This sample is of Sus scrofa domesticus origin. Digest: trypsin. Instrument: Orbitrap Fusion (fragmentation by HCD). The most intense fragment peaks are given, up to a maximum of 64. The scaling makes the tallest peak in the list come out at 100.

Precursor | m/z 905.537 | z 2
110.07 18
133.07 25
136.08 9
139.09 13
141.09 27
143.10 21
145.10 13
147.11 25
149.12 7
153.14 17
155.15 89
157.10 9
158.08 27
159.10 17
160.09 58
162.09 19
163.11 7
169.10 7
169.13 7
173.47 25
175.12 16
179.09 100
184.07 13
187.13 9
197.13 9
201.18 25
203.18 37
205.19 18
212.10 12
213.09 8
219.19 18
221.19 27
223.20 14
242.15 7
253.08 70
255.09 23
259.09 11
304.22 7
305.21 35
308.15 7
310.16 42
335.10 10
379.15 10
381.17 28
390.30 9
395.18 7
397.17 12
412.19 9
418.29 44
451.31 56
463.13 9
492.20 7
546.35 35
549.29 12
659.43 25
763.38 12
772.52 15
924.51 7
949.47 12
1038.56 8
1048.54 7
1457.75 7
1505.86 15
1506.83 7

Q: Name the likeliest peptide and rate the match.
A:
  [+304.2054]-IQLINNMLDK[+304.2054] (0.99)

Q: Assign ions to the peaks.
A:
- 451.31: y1
- 924.51: y5
- 1038.56: y6
- 418.29: b1
- 546.35: b2
- 659.43: b3
- 772.52: b4
- 390.30: a1

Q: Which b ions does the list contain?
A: b1, b2, b3 and b4.

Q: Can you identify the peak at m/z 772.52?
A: The identity of the m/z 772.52 peak is b4: the first 4 residues (IQLI), charge 1+.

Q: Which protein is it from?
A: Phosphoglycerate kinase 1 (PGK1, Q7SIB7), residues 221 to 230; the same sequence is also encoded elsewhere (other genes: 4).

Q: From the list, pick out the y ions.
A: y1, y5 and y6.